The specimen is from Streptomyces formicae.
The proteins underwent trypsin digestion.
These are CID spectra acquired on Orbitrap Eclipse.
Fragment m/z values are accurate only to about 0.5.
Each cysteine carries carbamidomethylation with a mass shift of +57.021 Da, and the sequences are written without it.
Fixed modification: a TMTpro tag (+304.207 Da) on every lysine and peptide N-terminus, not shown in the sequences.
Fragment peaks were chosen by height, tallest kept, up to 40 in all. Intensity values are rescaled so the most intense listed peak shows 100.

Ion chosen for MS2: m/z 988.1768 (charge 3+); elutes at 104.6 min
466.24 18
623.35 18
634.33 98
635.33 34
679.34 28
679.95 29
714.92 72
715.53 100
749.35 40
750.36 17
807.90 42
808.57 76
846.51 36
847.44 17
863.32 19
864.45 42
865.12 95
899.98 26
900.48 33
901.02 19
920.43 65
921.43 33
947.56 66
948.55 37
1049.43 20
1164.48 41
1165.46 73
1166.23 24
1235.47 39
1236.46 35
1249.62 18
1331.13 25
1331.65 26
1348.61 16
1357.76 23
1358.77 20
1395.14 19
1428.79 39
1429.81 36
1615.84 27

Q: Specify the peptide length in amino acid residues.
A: 25 residues long.

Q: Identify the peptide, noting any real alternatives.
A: {"LTLDVTPEALAWLADEGNDPAYGAR": 0.99}

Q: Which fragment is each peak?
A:
- 466.24: y4+
- 634.33: y6+
- 635.33: y6+ 13C
- 679.34: b10++
- 749.35: y7+
- 750.36: y7+ 13C
- 807.90: b12++
- 846.51: b5+
- 847.44: b5+ 13C
- 863.32: y8+
- 864.45: b13++
- 900.48: b14++
- 920.43: y9+
- 921.43: y9+ 13C
- 947.56: b6+
- 948.55: b6+ 13C
- 1049.43: y10+
- 1164.48: y11+
- 1165.46: b19++
- 1235.47: y12+
- 1236.46: y12+ 13C
- 1249.62: b21++
- 1331.13: b22++
- 1331.65: y13-NH3+
- 1348.61: y13+
- 1357.76: b10+
- 1358.77: b10+ 13C
- 1395.14: b24++
- 1428.79: b11+
- 1429.81: b11+ 13C

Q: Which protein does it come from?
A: Chaperone protein ClpB (clpB, A0A291QCB4), residues 795 to 819.

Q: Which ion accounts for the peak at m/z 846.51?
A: The peak at m/z 846.51 is assigned to b5+, which represents the first 5 residues (LTLDV), charge 1+.

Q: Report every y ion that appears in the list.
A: y4, y6, y7, y8, y9, y10, y11, y12 and y13.